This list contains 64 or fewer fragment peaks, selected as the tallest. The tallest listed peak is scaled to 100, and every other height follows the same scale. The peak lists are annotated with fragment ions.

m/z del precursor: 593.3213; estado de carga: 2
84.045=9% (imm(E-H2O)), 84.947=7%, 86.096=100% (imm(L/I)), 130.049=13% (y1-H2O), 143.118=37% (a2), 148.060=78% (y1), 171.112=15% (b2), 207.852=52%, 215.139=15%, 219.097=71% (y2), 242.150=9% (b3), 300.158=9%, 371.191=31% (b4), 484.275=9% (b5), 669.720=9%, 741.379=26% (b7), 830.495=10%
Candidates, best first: {"AVAELQELLAE": "99%"}
Modified residues: none; Molecular formula: C52H88N12O19; Calculated mass: 1184.6289 Da; Backbone bonds with an ion: 7 of 10; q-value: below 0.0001; Organism: Amycolatopsis mediterranei; Order not fixed by the main ion series: A1-V2, Q6-E7

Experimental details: The sample material stems from Amycolatopsis mediterranei S699. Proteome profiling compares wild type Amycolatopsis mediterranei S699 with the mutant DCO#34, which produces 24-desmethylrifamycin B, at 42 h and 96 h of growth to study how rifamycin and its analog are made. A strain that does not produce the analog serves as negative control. Sample conditions: material: cells. Protease: trypsin. For these measurements the instrument was Q Exactive.